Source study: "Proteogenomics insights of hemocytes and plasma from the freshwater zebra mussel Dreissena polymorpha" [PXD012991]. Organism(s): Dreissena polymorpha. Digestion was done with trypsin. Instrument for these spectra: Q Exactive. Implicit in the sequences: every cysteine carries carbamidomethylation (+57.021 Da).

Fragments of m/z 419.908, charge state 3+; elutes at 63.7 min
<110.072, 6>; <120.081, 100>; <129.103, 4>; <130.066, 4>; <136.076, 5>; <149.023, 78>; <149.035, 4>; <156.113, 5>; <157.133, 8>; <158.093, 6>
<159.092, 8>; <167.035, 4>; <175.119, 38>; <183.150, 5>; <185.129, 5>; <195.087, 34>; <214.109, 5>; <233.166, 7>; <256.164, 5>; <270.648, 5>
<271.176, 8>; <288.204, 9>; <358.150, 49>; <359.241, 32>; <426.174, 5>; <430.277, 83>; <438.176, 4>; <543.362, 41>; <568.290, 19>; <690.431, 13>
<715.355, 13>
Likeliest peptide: GHYPIFLAAIR
Posterior probability: 0.99
PTMs: none
Theoretical neutral mass: 1256.7030 Da
Bond coverage: 8 of 10
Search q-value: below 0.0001
Order taken from the database: G1-H2, P4-I5
What each peak is:
| m/z | ion |
|---|---|
| 175.119 | y1 |
| 288.204 | y2 |
| 359.241 | y3 |
| 430.277 | y4 |
| 543.362 | y5 |
| 690.431 | y6 |
| 195.087 | b2 |
| 358.150 | b3 |
| 568.290 | b5 |
| 715.355 | b6 |
| 158.093 | y1-NH3 |
| 271.176 | y2-NH3 |
| 157.133 | internal LA-CO |
| 185.129 | internal LA |
| 256.164 | internal LAA |
| 110.072 | Imm-H |
| 120.081 | Imm-F |
| 136.076 | Imm-Y |